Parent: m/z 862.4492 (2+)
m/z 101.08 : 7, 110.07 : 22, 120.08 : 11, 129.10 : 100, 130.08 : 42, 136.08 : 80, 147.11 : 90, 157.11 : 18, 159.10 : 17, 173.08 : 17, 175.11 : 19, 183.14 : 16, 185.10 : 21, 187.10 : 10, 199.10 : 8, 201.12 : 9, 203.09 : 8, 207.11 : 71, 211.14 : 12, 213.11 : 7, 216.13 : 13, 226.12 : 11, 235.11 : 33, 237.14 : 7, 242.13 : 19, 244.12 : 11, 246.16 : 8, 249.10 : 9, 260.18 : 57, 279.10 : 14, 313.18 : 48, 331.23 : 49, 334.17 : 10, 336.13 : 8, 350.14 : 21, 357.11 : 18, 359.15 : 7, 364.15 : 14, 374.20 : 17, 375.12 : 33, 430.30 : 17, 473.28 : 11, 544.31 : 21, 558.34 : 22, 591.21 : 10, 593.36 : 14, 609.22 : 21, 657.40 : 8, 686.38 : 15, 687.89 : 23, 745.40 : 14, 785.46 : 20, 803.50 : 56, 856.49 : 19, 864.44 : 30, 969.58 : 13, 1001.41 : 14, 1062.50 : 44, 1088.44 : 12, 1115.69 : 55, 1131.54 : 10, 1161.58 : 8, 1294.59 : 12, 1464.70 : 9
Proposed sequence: AYDGSDPSKPIYVAIK
Assignment confidence: 99%
PTMs: none
Monoisotopic mass: 1722.8829 Da
Matched intensity: 50%
Cleavages seen: 8 of 15
Residues whose order the peaks leave open: A1-Y2, G4-D6, P7-K9, P10-I11, V13-A14
Matched peaks: {"129.10": "y1-H2O", "136.08": "imm. Y", "147.11": "y1", "207.11": "a2", "235.11": "b2", "350.14": "b3", "430.30": "y4", "473.28": "internal PIYV", "544.31": "internal PIYVA", "558.34": "y10^2", "591.21": "b6-H2O", "593.36": "y5", "609.22": "b6", "657.40": "internal PIYVAI", "686.38": "internal PSKPIY", "687.89": "y13^2", "745.40": "y14^2", "803.50": "y7", "1001.41": "b10-NH3", "1115.69": "y10", "1131.54": "b11", "1294.59": "b12", "1464.70": "b14"}

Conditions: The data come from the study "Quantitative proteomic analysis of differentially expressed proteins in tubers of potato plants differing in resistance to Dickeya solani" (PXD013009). Taxonomy: Solanum tuberosum. Enzyme: trypsin. Data were collected on Q Exactive.